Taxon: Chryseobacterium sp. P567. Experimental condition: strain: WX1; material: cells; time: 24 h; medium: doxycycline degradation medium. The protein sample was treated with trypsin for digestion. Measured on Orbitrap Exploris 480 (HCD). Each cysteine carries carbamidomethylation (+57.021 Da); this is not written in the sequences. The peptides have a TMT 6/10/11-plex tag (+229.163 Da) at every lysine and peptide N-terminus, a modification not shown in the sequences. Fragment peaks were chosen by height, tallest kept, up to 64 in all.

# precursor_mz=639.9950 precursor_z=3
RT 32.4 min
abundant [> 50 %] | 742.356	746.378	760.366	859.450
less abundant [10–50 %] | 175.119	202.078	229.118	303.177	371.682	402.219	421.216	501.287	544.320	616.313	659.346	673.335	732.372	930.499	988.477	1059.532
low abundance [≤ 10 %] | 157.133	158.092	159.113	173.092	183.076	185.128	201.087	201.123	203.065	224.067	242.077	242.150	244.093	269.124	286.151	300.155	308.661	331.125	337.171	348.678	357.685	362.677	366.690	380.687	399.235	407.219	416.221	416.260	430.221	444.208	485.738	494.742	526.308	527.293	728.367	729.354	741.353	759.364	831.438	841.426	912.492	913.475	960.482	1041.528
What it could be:
#1 GDVDGSVEALSDQLQR (prob. 99%)
Error: -0.6 ppm
Explained intensity: 75%
Cleavages seen: 12 of 15
Measured neutral mass: 1916.963 Da
Residues the ladder does not order: G1-D2, V7-E8, A9-L10
What each peak is:
157.133: int AL-28
158.092: y1-17
173.092: int EA-28
175.119: y1
183.076: int EA-18
185.128: int AL
201.087: int EA
201.123: int LS
203.065: int SD
229.118: int VE
242.150: int QL
244.093: int DQ
286.151: y2-17
300.155: int VEA
303.177: y2
331.125: int SDQ
399.235: y3-17
402.219: b2
416.260: y3
444.208: int LSDQ
501.287: b3
526.308: y4-18
527.293: y4-17
544.320: y4
616.313: b4
659.346: y5
673.335: b5
728.367: y6-18
729.354: y6-17
732.372: a6
742.356: b6-18
746.378: y6
760.366: b6
841.426: b7-18
912.492: y8-18
913.475: y8-17
930.499: y8
960.482: a8
988.477: b8
1041.528: y9-18